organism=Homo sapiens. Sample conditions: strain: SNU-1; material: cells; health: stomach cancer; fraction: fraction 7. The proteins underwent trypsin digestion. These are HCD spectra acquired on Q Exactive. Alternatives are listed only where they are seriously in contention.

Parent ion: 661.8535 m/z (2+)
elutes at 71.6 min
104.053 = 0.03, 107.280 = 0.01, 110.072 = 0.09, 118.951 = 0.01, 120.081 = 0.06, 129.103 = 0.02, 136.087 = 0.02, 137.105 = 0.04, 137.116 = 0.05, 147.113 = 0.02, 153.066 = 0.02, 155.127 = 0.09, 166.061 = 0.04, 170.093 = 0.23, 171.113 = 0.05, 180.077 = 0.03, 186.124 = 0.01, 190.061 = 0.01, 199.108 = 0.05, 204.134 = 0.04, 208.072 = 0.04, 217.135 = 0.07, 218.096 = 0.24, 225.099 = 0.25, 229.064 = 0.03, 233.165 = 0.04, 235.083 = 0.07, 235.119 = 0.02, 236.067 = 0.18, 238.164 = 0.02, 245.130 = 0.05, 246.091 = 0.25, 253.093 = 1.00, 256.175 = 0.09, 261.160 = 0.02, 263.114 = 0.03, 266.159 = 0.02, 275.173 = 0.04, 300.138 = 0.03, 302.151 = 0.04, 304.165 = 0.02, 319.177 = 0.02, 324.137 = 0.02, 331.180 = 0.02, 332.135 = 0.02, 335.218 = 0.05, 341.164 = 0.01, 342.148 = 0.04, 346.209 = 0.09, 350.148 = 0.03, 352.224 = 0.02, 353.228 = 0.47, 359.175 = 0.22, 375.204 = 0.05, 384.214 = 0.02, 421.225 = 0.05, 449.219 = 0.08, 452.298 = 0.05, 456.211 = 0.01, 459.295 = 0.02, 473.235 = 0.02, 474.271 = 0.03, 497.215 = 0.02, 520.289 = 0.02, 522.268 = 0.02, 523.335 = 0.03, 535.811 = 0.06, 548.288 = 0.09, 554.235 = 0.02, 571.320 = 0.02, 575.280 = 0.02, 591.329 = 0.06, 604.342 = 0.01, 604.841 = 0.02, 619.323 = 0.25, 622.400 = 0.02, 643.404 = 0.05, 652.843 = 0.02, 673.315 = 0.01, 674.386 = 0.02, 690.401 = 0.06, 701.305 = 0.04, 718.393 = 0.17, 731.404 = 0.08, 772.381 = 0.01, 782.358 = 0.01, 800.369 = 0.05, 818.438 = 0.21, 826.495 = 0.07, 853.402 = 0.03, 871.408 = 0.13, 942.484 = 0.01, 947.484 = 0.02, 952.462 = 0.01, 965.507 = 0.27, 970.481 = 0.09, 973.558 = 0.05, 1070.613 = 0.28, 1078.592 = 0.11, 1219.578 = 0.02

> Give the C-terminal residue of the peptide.
Lysine, written K.

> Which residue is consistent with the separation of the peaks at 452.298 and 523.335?
Difference 71.037, in line with alanine (A) (residue mass 71.037).

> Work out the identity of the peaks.
y1+ 155.127; y2+ 256.175; y3+ 353.228; y4+ 452.298; y5+ 523.335; y6+ 622.400; y8+ 826.495; y9+ 973.558; y10+ 1070.613; y10++ 535.811; y11++ 604.342; b2+ 253.093; b3+ 350.148; b4+ 497.215; b5+ 554.235; b6+ 701.305; b7+ 800.369; b8+ 871.408; b9+ 970.481; y1-H2O+ 137.116; y2-H2O+ 238.164; y3-H2O+ 335.218; b2-H2O+ 235.083; b3-H2O+ 332.135; b6-H2O++ 342.148; b7-H2O+ 782.358; b8-H2O+ 853.402; b9-H2O+ 952.462; a2+ 225.099; a7+ 772.381; a9+ 942.484; precursor-H2O++ 652.843; int. VA 171.113; int. PT 199.108; int. PF-CO 217.135; int. HP 235.119; int. PF 245.130; int. PFG 302.151; int. GFV 304.165; int. GFVA 375.204; int. PFGF 449.219; int. PFGFV 548.288; int. PFGFVA 619.323; H immonium 110.072; F immonium 120.081; y11++ 13C 604.841

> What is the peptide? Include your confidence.
DHPFGFVAVPTK(+8) (0.99)

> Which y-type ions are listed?
y1, y2, y3, y4, y5, y6, y8, y9, y10 and y11.

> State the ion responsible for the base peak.
Peak at m/z 253.093, assigned b2+: the first 2 residues (DH), charge 1+.

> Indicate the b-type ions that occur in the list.
b2, b3, b4, b5, b6, b7, b8 and b9.